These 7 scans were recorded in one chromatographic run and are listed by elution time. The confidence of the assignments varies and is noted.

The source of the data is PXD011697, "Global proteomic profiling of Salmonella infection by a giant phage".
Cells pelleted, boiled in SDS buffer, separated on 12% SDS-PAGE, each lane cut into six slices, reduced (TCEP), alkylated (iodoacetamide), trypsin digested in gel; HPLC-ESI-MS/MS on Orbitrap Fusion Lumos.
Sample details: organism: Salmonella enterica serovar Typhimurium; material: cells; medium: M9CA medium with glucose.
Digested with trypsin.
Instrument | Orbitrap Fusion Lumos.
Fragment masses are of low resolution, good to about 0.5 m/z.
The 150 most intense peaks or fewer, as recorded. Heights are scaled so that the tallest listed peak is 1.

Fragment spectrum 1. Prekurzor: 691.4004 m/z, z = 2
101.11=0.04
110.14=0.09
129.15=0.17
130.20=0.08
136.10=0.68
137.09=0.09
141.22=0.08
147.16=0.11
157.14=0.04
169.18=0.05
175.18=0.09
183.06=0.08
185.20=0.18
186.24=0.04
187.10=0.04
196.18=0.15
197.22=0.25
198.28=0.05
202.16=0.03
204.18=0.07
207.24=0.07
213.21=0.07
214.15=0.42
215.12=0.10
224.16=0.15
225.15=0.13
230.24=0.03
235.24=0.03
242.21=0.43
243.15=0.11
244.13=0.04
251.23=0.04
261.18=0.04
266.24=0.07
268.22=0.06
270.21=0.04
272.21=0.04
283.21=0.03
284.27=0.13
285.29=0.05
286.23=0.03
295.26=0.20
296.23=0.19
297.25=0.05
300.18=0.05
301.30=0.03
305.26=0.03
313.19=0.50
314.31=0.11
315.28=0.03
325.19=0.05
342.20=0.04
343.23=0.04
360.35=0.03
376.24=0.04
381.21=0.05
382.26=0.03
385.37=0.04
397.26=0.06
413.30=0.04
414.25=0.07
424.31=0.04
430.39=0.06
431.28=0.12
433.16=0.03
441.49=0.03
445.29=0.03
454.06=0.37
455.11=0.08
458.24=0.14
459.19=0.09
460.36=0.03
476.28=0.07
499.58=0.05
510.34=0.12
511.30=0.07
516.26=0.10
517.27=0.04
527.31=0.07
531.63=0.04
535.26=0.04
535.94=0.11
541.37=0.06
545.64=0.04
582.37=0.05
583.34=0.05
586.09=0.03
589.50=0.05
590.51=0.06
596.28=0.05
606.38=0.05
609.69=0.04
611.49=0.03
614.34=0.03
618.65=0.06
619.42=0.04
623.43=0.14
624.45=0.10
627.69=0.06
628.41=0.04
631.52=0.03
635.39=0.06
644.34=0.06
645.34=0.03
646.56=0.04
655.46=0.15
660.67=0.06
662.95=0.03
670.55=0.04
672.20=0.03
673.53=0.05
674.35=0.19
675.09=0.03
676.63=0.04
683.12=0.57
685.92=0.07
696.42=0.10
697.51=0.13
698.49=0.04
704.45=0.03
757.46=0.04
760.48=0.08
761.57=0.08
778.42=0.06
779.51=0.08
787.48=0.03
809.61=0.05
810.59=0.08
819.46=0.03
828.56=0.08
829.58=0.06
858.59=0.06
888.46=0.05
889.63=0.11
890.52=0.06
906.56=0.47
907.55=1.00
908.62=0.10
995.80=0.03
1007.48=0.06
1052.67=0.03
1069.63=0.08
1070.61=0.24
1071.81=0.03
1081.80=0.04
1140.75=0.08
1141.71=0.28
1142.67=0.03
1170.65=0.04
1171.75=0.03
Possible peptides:
1. QLAYPINK[+57.0215]LHK [leaning, 75%]
Interpreted peaks: 101.11 (a1); 110.14 (immonium H); 129.15 (y1-18); 136.10 (immonium Y); 147.16 (y1); 214.15 (a2); 224.16 (b2-18); 242.21 (b2); 284.27 (y2); 295.26 (b3-18); 313.19 (b3); 397.26 (y3); 454.06 (y7^2+); 458.24 (b4-18); 476.28 (b4); 582.37 (y4); 696.42 (y5); 809.61 (y6); 889.63 (y7-17); 890.52 (y7-17 isotope); 906.56 (y7); 1069.63 (y8); 1140.75 (y9)

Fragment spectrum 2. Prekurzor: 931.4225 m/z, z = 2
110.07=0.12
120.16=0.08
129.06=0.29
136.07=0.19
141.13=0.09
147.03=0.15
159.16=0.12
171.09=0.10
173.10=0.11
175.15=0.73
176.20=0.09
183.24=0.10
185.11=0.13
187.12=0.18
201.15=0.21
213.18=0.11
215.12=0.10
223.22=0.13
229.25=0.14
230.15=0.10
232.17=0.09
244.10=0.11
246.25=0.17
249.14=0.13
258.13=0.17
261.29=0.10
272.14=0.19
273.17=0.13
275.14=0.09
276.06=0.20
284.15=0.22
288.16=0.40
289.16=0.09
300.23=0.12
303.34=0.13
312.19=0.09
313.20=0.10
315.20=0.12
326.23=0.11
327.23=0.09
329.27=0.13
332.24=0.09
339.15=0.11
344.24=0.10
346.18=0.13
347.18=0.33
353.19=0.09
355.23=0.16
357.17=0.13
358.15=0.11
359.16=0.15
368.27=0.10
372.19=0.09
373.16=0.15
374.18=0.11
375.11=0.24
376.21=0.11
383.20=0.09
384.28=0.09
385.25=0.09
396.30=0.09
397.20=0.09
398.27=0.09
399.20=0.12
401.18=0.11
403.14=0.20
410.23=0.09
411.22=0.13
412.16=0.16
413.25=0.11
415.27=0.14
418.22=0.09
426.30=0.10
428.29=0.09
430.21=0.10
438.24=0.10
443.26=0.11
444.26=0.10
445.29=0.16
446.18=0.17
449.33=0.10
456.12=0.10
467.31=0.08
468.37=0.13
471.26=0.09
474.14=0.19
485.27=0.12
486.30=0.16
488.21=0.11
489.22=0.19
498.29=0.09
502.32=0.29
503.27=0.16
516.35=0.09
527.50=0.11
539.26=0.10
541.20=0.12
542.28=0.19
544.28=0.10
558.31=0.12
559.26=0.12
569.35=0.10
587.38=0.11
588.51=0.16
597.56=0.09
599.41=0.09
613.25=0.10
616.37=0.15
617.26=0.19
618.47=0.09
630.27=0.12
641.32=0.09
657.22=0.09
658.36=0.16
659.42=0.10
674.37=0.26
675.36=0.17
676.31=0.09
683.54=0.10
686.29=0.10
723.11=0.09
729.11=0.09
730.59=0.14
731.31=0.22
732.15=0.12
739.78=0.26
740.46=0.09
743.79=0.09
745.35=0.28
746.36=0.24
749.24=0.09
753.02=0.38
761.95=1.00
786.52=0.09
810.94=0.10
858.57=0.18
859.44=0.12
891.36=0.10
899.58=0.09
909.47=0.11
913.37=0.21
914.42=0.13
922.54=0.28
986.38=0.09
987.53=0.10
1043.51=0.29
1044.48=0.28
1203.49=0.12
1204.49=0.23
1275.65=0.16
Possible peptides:
1. GDDIDAAC[+57.0215]GQLAGDVIDR via the M+1 peak [confident, 98%]
Modifications: carbamidomethylation on C8 | Molecular formula: C74H121N23O31S | Calculated monoisotopic mass: 1859.8320 Da | Share of listed intensity explained: 18%
Interpreted peaks: 173.10 (b2); 175.15 (y1); 272.14 (y2-18); 288.16 (b3); 373.16 (a4); 383.20 (b4-18); 401.18 (b4); 403.14 (y3); 488.21 (a5); 502.32 (y4); 617.26 (y5); 630.27 (a7); 658.36 (b7); 674.37 (y6); 745.35 (y7); 986.38 (b10-17 or y9); 1043.51 (y10); 1203.49 (y11)

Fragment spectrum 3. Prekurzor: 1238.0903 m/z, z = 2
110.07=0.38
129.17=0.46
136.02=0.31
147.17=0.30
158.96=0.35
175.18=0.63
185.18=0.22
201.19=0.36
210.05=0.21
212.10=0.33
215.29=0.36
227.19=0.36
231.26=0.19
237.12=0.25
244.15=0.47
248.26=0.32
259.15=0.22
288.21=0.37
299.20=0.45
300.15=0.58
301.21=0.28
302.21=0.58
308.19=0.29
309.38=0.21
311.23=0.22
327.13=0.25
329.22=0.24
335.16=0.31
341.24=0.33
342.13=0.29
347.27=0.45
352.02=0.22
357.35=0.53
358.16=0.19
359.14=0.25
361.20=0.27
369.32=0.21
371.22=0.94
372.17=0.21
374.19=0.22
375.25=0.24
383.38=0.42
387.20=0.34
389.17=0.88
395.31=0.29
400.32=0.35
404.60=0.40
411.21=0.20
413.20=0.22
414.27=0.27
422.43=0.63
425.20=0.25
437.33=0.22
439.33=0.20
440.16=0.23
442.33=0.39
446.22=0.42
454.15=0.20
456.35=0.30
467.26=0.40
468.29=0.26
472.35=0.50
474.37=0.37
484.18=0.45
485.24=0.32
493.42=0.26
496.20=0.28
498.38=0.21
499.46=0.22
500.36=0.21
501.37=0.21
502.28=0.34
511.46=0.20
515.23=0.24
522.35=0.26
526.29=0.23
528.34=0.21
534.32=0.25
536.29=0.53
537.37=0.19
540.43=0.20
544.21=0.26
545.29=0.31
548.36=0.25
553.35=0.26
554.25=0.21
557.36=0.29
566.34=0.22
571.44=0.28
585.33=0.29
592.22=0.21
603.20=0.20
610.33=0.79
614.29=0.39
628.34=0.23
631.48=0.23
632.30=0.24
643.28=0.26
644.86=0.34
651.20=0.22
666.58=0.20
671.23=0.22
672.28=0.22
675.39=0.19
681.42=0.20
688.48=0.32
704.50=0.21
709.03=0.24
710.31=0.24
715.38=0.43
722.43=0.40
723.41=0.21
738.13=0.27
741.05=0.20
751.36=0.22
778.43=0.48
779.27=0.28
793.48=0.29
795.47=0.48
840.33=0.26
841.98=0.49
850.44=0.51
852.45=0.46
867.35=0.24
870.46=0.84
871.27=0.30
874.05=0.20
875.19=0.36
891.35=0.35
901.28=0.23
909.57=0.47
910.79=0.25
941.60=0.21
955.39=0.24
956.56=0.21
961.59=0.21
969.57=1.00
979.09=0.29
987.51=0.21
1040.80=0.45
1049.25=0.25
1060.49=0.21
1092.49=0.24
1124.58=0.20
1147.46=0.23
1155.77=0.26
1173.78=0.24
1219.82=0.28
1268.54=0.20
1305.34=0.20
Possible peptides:
1. [+26.0157]-FGASISGSHVAIDDIEGAWNSSTK [fairly confident, 85%]
Modifications: an acetaldehyde adduct on the N-terminus | Calculated monoisotopic mass: 2474.1714 Da | Share of listed intensity explained: 24%
Interpreted peaks: 110.07 (immonium H); 129.17 (y1-18); 147.17 (y1); 231.26 (b2); 248.26 (y2); 302.21 (b3); 335.16 (y3); 361.20 (a4); 371.22 (b4-18); 372.17 (b4-18 isotope); 389.17 (b4); 502.28 (b5); 536.29 (y5); 537.37 (y5 isotope); 628.34 (b7-18); 715.38 (b8-18); 722.43 (y6); 723.41 (y6 isotope); 793.48 (y7); 850.44 (y8); 852.45 (b9-18); 870.46 (b9); 871.27 (b9 isotope); 941.60 (a10); 969.57 (b10); 987.51 (y19^2+); 1092.49 (y10)

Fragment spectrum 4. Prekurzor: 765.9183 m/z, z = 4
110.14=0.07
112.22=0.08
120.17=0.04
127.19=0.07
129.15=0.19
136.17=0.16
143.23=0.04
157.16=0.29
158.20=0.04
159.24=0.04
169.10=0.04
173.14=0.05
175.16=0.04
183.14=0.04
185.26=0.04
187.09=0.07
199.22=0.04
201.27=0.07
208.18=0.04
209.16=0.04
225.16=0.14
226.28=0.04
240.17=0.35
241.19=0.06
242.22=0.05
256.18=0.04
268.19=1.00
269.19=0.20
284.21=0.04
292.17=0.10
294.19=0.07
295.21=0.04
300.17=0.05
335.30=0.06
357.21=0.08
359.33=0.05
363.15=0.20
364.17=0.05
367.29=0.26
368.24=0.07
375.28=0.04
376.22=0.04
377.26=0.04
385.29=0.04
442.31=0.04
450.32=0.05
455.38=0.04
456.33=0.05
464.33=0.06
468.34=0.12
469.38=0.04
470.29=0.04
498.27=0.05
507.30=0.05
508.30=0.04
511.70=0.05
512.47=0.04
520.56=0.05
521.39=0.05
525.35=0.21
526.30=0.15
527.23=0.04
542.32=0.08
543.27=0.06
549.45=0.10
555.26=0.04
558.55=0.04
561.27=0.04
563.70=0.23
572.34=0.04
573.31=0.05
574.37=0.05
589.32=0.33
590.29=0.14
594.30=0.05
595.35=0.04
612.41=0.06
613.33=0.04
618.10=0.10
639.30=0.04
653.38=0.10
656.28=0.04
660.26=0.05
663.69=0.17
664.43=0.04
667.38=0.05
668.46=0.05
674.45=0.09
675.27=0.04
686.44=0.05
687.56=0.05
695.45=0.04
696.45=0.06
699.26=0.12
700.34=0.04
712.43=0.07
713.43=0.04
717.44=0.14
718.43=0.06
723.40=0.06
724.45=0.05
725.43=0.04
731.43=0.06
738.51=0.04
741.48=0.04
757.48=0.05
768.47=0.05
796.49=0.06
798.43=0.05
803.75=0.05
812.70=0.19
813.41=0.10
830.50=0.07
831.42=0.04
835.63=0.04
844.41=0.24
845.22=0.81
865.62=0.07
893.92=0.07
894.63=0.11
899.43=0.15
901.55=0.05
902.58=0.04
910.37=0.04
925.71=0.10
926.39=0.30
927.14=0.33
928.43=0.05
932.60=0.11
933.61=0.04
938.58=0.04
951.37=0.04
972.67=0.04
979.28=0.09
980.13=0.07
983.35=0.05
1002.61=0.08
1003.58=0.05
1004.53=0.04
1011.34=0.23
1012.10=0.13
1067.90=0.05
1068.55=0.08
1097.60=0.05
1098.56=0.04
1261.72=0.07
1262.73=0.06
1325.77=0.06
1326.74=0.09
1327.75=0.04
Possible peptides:
1. [+26.0157]-IQVTGSEGELGIYPGHAPLLTAIKPGM[+15.9949]IR [fairly confident, 85%]
Modifications: an acetaldehyde adduct on the N-terminus and oxidation on M27 | Calculated monoisotopic mass: 3059.6478 Da | Share of listed intensity explained: 43%
Interpreted peaks: 110.14 (immonium H); 112.22 (a1); 136.17 (immonium Y); 157.16 (y1-18); 175.16 (y1); 240.17 (a2); 268.19 (b2); 367.29 (b3); 368.24 (b3 isotope); 450.32 (b4-18); 468.34 (b4); 469.38 (b4 isotope); 507.30 (b5-18); 525.35 (b5); 549.45 (b11^2+ or y10-18^2+); 563.70 (y16^3+); 589.32 (y5); 590.29 (y5 isotope); 594.30 (b6-18); 612.41 (b6); 618.10 (y17^3+); 663.69 (y12^2+); 674.45 (y19^3+); 717.44 (y6); 718.43 (y6 isotope); 723.40 (b7-18); 741.48 (b7); 798.43 (b8); 813.41 (y7-17); 830.50 (y7); 831.42 (y7 isotope); 844.41 (y16^2+); 899.43 (a9); 901.55 (y8); 926.39 (y17^2+); 1002.61 (y9); 1003.58 (y9 isotope); 1011.34 (y19^2+); 1097.60 (b11); 1098.56 (b11 isotope); 1325.77 (y12)

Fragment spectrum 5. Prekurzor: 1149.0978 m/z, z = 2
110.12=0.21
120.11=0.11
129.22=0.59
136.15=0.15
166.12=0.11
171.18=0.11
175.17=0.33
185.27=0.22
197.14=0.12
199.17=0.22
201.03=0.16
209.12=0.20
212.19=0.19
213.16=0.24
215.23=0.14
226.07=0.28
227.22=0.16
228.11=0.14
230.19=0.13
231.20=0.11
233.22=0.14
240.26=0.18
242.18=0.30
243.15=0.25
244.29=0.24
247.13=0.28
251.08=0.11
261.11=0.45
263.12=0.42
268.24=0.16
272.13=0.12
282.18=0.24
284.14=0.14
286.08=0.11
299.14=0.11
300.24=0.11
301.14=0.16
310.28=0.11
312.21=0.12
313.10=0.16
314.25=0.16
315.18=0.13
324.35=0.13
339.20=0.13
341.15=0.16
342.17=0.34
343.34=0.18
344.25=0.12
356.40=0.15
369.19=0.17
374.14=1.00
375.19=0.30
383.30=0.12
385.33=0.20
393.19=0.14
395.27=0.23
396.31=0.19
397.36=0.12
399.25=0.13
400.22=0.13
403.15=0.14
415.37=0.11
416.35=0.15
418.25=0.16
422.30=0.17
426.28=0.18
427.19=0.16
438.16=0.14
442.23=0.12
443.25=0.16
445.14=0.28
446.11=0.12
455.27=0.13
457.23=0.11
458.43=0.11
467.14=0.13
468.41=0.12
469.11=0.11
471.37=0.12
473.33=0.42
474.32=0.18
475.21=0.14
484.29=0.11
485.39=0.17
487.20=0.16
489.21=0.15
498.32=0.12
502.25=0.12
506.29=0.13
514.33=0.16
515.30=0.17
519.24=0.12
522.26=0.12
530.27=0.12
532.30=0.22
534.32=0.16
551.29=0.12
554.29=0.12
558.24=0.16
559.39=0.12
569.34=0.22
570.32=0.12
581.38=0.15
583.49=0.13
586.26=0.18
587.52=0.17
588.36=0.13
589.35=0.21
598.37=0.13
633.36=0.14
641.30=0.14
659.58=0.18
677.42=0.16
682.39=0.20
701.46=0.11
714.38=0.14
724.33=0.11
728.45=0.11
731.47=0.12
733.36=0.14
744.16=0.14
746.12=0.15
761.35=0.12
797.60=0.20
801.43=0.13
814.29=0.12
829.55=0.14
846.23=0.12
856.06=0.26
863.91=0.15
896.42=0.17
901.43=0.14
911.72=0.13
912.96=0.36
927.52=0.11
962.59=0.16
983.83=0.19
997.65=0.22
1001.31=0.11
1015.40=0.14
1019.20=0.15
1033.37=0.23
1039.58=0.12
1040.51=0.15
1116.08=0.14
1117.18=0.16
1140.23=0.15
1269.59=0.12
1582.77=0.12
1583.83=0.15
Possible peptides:
1. MELVLKDAQSALTVSETTFGR via the M+1 peak [fairly confident, 95%]
Modifications: none | Molecular formula: C99H166N26O34S | Calculated monoisotopic mass: 2295.1780 Da | Share of listed intensity explained: 17%
Interpreted peaks: 120.11 (immonium F); 175.17 (y1); 233.22 (a2); 261.11 (b2); 374.14 (b3); 375.19 (b3 isotope); 455.27 (b4-18); 473.33 (b4); 474.32 (b4 isotope); 581.38 (y5); 714.38 (b6); 829.55 (b7); 896.42 (y8); 912.96 (y17^2+); 997.65 (y9); 1582.77 (y15)

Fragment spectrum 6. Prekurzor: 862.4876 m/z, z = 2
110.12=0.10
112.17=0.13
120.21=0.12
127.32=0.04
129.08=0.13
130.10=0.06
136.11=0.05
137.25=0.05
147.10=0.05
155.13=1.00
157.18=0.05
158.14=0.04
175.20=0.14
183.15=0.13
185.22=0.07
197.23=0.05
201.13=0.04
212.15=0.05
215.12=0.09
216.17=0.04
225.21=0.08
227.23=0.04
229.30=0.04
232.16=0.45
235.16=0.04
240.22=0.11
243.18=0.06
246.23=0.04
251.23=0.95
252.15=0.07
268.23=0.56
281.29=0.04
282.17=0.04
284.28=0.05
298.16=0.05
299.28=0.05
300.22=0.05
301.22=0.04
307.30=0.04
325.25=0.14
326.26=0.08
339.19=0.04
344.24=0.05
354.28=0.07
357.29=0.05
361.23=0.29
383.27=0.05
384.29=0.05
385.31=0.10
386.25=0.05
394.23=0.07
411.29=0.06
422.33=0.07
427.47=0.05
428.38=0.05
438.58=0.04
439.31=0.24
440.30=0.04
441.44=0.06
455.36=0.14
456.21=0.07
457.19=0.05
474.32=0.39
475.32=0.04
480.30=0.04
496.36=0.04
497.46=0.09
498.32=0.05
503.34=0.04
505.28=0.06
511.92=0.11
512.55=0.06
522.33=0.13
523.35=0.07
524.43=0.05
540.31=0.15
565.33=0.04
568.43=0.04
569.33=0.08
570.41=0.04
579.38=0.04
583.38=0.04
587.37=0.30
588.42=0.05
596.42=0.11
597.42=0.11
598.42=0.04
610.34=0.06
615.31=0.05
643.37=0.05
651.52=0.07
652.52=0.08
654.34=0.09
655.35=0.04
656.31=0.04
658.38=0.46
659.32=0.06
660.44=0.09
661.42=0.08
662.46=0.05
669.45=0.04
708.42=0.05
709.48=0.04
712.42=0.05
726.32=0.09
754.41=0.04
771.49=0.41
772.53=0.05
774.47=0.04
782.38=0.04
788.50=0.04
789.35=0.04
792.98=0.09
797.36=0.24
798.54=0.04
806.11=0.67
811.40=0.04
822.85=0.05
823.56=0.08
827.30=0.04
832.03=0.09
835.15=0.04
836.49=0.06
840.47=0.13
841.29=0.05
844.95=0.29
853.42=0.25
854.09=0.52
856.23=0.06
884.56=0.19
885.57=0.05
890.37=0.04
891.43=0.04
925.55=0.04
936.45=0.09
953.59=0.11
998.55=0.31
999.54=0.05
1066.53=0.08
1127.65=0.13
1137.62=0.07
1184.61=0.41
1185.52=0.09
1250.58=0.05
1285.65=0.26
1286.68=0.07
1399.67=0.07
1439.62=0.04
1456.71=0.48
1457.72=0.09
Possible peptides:
1. [+26.0157]-LKGNTGENLLALLEGR [fairly confident, 85%]
Modifications: an acetaldehyde adduct on the N-terminus | Calculated monoisotopic mass: 1722.9628 Da | Share of listed intensity explained: 51%
Interpreted peaks: 112.17 (a1); 175.20 (y1); 215.12 (y2-17); 232.16 (y2); 240.22 (a2); 251.23 (b2-17); 268.23 (b2); 307.30 (b3-18); 325.25 (b3); 361.23 (y3); 411.29 (a4); 422.33 (b4-17); 439.31 (b4); 440.30 (b4 isotope); 474.32 (y4); 475.32 (y4 isotope); 522.33 (b5-18); 540.31 (b5); 569.33 (a6 or y5-18); 579.38 (b6-18); 587.37 (y5); 588.42 (y5 isotope); 658.38 (y6); 659.32 (y6 isotope); 708.42 (b7-18); 726.32 (b7); 771.49 (y7); 772.53 (y7 isotope); 792.98 (y15^2+); 840.47 (b8); 841.29 (b8 isotope); 853.42 (p-18^2+); 884.56 (y8); 885.57 (y8 isotope); 925.55 (a9); 936.45 (b9-17); 953.59 (b9); 998.55 (y9); 999.54 (y9 isotope); 1066.53 (b10); 1127.65 (y10); 1137.62 (b11); 1184.61 (y11); 1185.52 (y11 isotope); 1285.65 (y12); 1286.68 (y12 isotope); 1399.67 (y13); 1456.71 (y14); 1457.72 (y14 isotope)

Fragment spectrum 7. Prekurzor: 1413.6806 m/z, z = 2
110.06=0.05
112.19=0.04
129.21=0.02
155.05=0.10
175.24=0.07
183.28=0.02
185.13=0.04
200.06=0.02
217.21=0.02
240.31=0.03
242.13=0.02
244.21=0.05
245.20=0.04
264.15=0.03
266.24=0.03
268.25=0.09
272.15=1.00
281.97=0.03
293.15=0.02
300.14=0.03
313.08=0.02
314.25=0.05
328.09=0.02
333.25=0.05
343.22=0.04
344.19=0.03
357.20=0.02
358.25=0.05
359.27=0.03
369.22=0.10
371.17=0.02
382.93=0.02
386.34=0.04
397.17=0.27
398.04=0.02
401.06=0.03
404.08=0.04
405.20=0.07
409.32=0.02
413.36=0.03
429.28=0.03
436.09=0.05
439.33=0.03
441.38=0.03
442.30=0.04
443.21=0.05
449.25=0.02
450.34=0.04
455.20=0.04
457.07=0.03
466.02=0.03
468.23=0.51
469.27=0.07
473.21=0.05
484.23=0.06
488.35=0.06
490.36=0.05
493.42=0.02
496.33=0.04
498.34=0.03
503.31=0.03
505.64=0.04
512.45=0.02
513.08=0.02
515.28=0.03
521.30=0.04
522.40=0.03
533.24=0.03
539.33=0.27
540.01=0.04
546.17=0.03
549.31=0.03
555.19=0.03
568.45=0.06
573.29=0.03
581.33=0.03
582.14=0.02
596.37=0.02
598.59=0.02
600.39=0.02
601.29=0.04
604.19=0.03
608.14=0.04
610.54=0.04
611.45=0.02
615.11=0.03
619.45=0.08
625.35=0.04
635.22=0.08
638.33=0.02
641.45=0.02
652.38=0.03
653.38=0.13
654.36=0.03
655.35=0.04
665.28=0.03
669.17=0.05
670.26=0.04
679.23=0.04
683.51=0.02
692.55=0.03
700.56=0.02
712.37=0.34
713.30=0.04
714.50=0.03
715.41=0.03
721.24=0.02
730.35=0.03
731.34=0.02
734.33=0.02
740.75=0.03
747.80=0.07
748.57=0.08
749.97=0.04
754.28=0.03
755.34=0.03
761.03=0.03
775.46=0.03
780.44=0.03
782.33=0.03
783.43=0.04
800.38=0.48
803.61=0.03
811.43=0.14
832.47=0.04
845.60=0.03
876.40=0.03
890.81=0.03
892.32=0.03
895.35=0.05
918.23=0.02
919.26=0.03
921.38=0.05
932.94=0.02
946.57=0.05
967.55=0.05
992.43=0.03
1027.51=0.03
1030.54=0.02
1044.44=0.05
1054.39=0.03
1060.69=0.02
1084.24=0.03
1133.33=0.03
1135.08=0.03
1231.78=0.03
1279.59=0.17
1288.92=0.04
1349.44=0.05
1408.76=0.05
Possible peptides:
1. [+26.0157]-AGIEAANFPFC[+57.0215]TIEPNTGVVPMPDPR [fairly confident, 90%]
Modifications: an acetaldehyde adduct on the N-terminus and carbamidomethylation on C11 | Calculated monoisotopic mass: 2825.3517 Da | Share of listed intensity explained: 49%
Interpreted peaks: 155.05 (b2); 268.25 (b3); 272.15 (y2); 369.22 (a4 or y3-18); 397.17 (b4); 398.04 (b4 isotope); 450.34 (b5-18); 468.23 (b5); 469.27 (b5 isotope); 484.23 (y4); 521.30 (b6-18); 539.33 (b6); 625.35 (a7); 653.38 (b7); 654.36 (b7 isotope); 712.37 (y6); 713.30 (y6 isotope); 783.43 (b8-17); 800.38 (b8); 811.43 (y7); 967.55 (y9); 1027.51 (b10-17); 1044.44 (b10); 1279.59 (y12); 1408.76 (y13)